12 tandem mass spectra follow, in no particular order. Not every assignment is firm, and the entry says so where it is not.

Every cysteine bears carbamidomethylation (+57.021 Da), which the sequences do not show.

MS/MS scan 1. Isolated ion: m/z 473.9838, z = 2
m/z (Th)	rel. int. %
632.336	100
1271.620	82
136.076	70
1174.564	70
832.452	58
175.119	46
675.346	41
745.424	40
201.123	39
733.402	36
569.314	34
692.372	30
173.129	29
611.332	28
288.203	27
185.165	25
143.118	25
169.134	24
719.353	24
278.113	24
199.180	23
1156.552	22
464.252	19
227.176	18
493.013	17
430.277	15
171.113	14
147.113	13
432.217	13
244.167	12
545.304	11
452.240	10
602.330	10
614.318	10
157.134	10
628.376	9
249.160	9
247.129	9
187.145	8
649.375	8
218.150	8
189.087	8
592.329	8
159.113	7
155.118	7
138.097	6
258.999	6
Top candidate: unknown

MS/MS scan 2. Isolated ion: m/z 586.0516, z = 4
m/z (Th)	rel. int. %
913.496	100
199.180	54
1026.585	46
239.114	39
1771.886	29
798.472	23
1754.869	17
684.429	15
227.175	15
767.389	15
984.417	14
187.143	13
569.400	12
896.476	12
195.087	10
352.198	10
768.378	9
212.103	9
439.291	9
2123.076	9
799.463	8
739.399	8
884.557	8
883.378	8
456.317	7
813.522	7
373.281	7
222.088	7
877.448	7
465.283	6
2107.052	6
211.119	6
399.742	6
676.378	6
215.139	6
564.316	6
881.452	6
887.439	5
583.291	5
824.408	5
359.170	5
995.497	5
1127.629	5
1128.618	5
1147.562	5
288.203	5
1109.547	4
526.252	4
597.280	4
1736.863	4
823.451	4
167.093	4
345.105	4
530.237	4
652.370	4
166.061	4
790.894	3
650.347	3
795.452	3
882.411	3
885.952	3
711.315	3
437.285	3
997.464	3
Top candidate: unknown

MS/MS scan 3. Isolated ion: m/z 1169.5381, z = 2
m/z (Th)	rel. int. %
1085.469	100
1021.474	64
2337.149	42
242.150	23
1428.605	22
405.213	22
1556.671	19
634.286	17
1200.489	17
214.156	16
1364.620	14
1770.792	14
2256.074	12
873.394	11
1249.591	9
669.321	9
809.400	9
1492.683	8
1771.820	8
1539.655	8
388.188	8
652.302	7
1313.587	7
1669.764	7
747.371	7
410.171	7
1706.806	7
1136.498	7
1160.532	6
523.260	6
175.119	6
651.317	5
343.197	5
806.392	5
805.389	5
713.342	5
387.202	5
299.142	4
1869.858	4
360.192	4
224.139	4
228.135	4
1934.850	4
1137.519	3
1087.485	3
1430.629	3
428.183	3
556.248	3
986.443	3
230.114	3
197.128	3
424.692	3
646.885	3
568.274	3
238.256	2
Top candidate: QIYYTLQDLDPDFQEM[Oxidation]FR
Assignment confidence: confident, 99%
Mods: oxidation on M16
Elemental formula: C106H152N24O34S
Calculated mass: 2337.0623 Da
Bond coverage: 12 of 17
Stretches of unproven order: Q1-I2, P11-D12, F13-E15, M16-F17
Peaks accounted for:
ion	m/z
y8	1085.469
y8-CH4SO	1021.474
b2	242.150
y11	1428.605
b3	405.213
y12	1556.671
y9	1200.489
a2	214.156
y11-CH4SO	1364.620
y14	1770.792
y6	873.394
y10-CH4SO	1249.591
b5	669.321
y12-NH3	1539.655
b3-NH3	388.188
b5-NH3	652.302
y10	1313.587
y13	1669.764
int YYT-H2O	410.171
y14-CH4SO	1706.806
y9-CH4SO	1136.498
parent-H2O^2	1160.532
y1	175.119
b5-H2O	651.317
int TLQ	343.197
b3-H2O	387.202
b15	1869.858
b2-H2O	224.139
int YYT	428.183
b4	568.274

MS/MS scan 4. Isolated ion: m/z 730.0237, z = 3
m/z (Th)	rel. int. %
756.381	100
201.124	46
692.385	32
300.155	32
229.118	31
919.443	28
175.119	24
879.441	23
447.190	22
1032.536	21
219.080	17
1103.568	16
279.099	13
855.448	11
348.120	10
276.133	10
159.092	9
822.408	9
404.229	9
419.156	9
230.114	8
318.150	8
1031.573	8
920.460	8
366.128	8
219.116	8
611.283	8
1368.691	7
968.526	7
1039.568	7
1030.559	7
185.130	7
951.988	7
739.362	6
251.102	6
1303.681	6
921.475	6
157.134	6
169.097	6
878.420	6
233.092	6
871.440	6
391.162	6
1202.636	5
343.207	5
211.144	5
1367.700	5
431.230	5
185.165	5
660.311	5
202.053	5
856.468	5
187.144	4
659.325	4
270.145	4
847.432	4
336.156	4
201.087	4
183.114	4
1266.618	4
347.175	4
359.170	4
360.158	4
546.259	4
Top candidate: DLAM[Oxidation]VFQTYALYPHM[Oxidation]TVR
Assignment confidence: confident, 99%
Mods: oxidation on M4 and oxidation on M15
Elemental formula: C99H150N24O28S2
Calculated mass: 2187.0493 Da
Bond coverage: 11 of 17
Stretches of unproven order: D1-L2, F6-T8, H14-V17
Peaks accounted for:
ion	m/z
y6	756.381
a2	201.124
y6-CH4SO	692.385
b3	300.155
b2	229.118
y7	919.443
y1	175.119
b4	447.190
y8	1032.536
int AM[Oxidation]	219.080
y9	1103.568
y7-CH4SO	855.448
int FQ	276.133
int QT	230.114
int AM[Oxidation]V	318.150
b12-CH4SO	1368.691
y8-CH4SO	968.526
y9-CH4SO	1039.568
int LA	185.130
y6-NH3	739.362
y11-CH4SO	1303.681
int LA-CO	157.134
y14^2	871.440
y10-CH4SO	1202.636
int LAM[Oxidation]V	431.230
y5	659.325
int TYA	336.156
y10	1266.618
b5	546.259

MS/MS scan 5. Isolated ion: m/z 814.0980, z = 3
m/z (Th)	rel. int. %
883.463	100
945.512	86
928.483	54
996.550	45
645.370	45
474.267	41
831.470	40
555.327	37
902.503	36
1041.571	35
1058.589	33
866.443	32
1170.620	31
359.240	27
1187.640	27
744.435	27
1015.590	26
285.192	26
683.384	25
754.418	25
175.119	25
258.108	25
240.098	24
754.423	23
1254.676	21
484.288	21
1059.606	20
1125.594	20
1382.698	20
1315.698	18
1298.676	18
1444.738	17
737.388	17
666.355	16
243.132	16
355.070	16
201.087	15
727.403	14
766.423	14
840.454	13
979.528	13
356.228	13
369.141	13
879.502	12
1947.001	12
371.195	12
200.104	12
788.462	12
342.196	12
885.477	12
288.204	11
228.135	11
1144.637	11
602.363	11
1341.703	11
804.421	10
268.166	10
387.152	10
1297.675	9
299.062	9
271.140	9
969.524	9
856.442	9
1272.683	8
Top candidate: unknown

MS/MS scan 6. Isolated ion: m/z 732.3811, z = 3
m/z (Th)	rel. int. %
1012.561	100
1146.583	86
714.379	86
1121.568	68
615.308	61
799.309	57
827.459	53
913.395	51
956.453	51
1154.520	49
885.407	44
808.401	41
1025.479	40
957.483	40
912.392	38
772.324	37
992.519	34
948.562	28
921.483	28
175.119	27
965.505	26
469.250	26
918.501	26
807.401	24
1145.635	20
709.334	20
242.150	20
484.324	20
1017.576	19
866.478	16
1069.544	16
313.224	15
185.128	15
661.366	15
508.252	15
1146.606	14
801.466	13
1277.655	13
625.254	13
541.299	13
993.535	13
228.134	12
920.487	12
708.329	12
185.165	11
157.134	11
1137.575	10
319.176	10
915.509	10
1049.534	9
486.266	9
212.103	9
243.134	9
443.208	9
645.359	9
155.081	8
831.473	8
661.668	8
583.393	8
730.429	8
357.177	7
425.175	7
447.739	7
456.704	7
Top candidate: DTHAAEFLALNPNAM[Oxidation]VPVLR
Assignment confidence: confident, 99%
Mods: oxidation on M15
Elemental formula: C97H155N27O29S
Calculated mass: 2194.1205 Da
Bond coverage: 12 of 19
Stretches of unproven order: D1-A4, A5-E6, L10-N11, P17-L19
Peaks accounted for:
ion	m/z
y9	1012.561
b9	956.453
b8	885.407
b7	772.324
y9-CH4SO	948.562
y1	175.119
y4	484.324
y7	801.466
b6	625.254
y8	915.509
b8^2	443.208
y5	583.393
y6	730.429
b4	425.175

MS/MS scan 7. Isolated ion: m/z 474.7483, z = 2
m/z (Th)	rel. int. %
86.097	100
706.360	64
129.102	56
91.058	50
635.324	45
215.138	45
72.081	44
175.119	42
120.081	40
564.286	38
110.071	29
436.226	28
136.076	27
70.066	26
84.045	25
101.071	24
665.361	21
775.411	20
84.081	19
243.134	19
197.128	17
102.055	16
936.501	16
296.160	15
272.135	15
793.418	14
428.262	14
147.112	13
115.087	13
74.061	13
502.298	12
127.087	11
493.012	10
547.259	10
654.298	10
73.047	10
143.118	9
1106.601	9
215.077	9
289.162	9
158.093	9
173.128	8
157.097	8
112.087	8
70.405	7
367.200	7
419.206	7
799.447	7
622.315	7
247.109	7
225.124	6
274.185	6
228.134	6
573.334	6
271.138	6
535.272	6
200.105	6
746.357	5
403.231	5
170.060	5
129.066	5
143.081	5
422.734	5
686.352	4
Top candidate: ELAAQFNR
Assignment confidence: confident, 98%
Mods: none
Elemental formula: C41H65N13O13
Calculated mass: 947.4825 Da
Bond coverage: 6 of 7
Stretches of unproven order: E1-L2
Peaks accounted for:
ion	m/z
immonium L/I	86.097
y6	706.360
y5	635.324
a2	215.138
y1	175.119
immonium F	120.081
y4	564.286
y3	436.226
immonium E-H2O	84.045
immonium Q	101.071
b2	243.134
a1	102.055
b3-H2O	296.160
y2-NH3	272.135
int AA-CO	115.087
y4-NH3	547.259
y2	289.162
y1-NH3	158.093
immonium R-NH3	112.087
b4-H2O	367.200
y3-NH3	419.206
b2-H2O	225.124
int AAQ	271.138
int AA	143.081

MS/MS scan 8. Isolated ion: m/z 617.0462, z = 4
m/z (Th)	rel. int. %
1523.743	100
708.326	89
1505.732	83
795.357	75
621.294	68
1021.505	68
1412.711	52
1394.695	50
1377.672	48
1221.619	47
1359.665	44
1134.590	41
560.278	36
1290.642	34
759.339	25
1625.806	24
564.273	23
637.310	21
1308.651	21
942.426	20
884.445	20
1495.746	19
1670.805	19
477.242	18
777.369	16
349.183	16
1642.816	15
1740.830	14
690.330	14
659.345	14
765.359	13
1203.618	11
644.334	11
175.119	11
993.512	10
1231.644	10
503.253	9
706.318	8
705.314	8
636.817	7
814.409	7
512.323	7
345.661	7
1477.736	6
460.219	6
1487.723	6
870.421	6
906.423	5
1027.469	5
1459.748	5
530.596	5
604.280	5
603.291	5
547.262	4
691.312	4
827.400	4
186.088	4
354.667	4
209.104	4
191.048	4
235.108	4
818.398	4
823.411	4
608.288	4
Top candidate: RLLEGEDAHLSSSQFSSGSQSSR
Assignment confidence: confident, 99%
Mods: none
Elemental formula: C100H161N33O40
Calculated mass: 2464.1579 Da
Bond coverage: 14 of 22
Organism: Homo sapiens
Stretches of unproven order: R1-E4, G5-A8, S13-Q14
Peaks accounted for:
ion	m/z
b14	1523.743
y7	708.326
b14-H2O	1505.732
y8	795.357
y6	621.294
b9	1021.505
b13-H2O	1377.672
b11	1221.619
b10	1134.590
b12-H2O	1290.642
y5	564.273
b12	1308.651
y9	942.426
b8	884.445
a14	1495.746
b15	1670.805
y4	477.242
y3	349.183
a15	1642.816
b16-NH3	1740.830
b11-H2O	1203.618
y1	175.119
a9	993.512
b4	512.323
y7-H2O^2	345.661
y4-NH3	460.219
b16-H2O^2	870.421
b15-NH3^2	827.400
y7^2	354.667
int AH	209.104
int FS	235.108

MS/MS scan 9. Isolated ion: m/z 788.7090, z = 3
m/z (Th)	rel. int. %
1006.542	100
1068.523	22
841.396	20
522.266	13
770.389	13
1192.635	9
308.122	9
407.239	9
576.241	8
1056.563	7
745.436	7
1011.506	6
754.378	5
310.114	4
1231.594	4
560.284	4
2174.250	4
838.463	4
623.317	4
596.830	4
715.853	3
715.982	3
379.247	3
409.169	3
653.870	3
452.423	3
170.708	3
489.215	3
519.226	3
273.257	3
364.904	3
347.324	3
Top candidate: SGYTGEDGYEISVPAAHAEALAR
Assignment confidence: possible, 60%
Peaks accounted for:
ion	m/z
y10	1006.542
y12	1192.635
b3	308.122
y8	838.463
y12^2	596.830
b4	409.169

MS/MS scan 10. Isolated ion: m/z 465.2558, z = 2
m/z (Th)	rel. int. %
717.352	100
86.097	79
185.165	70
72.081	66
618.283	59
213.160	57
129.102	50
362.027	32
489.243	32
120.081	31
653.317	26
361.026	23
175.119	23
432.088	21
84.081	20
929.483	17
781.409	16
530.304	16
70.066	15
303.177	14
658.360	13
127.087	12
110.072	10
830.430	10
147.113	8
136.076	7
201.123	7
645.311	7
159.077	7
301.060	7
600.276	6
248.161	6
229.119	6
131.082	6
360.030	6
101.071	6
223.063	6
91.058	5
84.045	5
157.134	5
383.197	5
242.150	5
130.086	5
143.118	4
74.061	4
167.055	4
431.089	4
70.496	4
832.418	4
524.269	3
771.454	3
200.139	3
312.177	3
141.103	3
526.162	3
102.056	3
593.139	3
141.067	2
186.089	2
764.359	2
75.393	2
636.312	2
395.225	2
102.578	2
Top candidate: VLVEGEQR
Assignment confidence: probable, 90%
Mods: none
Elemental formula: C39H68N12O14
Calculated mass: 928.4978 Da
Bond coverage: 6 of 7
Stretches of unproven order: G5-E6
Peaks accounted for:
ion	m/z
y6	717.352
immonium L/I	86.097
a2	185.165
immonium V	72.081
y5	618.283
b2	213.160
y4	489.243
y1	175.119
y2	303.177
y7	830.430
int VE-CO	201.123
y5-H2O	600.276
int VE	229.119
immonium Q	101.071
immonium E-H2O	84.045
immonium E	102.056

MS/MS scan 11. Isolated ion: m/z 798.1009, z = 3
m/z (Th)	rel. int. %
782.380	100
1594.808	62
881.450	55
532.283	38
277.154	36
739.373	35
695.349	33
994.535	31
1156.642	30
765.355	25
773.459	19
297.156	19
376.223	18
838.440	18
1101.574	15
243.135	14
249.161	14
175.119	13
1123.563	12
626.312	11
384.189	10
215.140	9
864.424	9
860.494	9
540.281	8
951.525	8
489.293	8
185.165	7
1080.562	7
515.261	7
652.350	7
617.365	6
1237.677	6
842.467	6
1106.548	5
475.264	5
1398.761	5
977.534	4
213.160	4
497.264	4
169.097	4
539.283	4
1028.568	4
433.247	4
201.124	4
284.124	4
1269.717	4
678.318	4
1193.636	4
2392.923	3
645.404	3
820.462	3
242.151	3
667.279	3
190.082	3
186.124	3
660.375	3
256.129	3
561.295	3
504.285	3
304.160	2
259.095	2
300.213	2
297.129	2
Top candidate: not identified

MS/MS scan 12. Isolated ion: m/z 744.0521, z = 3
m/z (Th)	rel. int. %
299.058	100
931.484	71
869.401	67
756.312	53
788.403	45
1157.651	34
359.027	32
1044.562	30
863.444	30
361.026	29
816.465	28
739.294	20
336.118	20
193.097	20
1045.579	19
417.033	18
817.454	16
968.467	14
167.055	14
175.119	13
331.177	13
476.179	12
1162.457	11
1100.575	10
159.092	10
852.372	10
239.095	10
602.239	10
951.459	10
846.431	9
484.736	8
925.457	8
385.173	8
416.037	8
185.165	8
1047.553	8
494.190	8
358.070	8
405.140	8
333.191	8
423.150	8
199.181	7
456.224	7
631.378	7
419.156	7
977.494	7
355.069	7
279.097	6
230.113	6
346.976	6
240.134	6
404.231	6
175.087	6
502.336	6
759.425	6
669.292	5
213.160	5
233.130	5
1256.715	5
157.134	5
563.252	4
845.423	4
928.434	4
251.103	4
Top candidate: no peptide assigned

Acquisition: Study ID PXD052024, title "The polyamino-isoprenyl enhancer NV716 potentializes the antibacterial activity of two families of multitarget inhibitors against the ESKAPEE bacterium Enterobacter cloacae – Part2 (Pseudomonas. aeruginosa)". The origin of the sample is Pseudomonas aeruginosa BWHPSA046. Peptides were produced with trypsin as the protease. The instrument in this experiment was Q Exactive Plus. Note that fragments of known charge are reported as if singly charged.